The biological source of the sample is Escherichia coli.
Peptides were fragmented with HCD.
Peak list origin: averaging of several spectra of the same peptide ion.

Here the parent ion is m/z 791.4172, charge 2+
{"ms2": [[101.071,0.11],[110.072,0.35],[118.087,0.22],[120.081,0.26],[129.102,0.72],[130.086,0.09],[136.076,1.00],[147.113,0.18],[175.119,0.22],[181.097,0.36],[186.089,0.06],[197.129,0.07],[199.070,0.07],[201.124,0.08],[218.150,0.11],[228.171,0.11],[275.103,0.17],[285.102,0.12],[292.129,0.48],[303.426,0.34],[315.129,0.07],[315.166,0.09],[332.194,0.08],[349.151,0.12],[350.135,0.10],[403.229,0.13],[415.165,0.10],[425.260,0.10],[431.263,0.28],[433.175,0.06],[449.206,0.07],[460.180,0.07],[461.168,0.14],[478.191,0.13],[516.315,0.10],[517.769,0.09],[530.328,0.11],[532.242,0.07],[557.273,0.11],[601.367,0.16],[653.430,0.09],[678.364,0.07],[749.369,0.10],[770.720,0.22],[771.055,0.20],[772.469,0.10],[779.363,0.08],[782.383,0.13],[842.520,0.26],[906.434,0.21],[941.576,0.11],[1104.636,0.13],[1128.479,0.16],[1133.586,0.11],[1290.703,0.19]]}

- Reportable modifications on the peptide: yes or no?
  Nope.

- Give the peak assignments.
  [(431.263, "y4"), (530.328, "y5 +V"), (601.367, "y6 +A"), (842.520, "y9 +AGL"), (941.576, "y10 +V"), (1104.636, "y11 +Y"), (1290.703, "y13 +GE"), (292.129, "b2 +YQ"), (349.151, "b3 +G"), (478.191, "b4 +E"), (275.103, "b2-NH3"), (460.180, "b4-H2O"), (461.168, "b4-NH3"), (315.129, "internal QGE"), (350.135, "internal GEY"), (449.206, "internal GEYV"), (101.071, "imm. Q"), (136.076, "imm. Y")]

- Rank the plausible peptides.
  - YQGEYVAGLAVKLNG | secure

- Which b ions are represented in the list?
  b2, b3 and b4.

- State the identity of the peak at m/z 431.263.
  What appears at m/z 431.263 is y4, namely the last 4 residues (KLNG), charge 1+.

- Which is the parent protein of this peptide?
  NAD(P)H dehydrogenase (quinone) (wrbA, P0A8G6), residues 184 to 198.

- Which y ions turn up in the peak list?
  y4, y5, y6, y9, y10, y11 and y13.